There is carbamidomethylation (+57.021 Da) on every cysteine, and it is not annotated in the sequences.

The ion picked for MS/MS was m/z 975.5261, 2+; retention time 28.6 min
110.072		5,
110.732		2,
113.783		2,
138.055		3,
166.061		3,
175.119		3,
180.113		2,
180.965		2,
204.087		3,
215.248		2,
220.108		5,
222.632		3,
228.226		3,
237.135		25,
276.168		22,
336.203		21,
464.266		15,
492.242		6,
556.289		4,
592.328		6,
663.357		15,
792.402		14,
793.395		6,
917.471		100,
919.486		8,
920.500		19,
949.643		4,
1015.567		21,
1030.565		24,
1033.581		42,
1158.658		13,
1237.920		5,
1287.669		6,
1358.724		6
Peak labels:
175.119: y1
276.168: y2
492.242: y4
917.471: y9
1030.565: y10
1158.658: y11
1358.724: y13
237.135: b2
336.203: b3
464.266: b4
592.328: b5
663.357: b6
792.402: b7
920.500: b8
1033.581: b9
1015.567: b9-H2O
110.072: imm. H
Possible peptides:
- VHVQQAEKLPGATVSETR, very high, 99%
Elemental formula: C83H140N26O28; Precursor neutral mass: 1949.038 Da; Order not fixed by the main ion series: V1-H2, P10-V14, S15-E16

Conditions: Source organism: Homo sapiens. Cleavage enzyme: trypsin. The peptide ions were fragmented by HCD.